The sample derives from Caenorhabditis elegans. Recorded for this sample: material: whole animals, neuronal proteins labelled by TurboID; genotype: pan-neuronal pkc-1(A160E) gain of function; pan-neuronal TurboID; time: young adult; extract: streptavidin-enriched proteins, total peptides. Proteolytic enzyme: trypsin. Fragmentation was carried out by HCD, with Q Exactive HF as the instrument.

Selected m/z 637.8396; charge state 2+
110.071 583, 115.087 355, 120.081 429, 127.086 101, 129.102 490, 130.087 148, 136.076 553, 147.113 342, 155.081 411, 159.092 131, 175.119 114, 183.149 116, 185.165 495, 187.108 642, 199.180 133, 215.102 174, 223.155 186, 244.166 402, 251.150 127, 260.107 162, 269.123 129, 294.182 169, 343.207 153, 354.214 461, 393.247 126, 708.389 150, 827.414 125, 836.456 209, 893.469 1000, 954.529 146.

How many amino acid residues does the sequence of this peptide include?
14 residues in total.

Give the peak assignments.
- 147.113: y1 +K
- 294.182: y2 +F
- 393.247: y3 +V
- 708.389: y6 +ESV
- 836.456: y8 +GA
- 893.469: y9 +G
- 269.123: b4
- 129.102: y1-18
- 130.087: y1-17
- 120.081: imm(F)

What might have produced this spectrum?
GGGPLGGAESVVFK [0.99]

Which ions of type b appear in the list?
b4.

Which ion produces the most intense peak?
Ion: y9. m/z: 893.469. Corresponds to the last 9 residues (GGAESVVFK), charge 1+.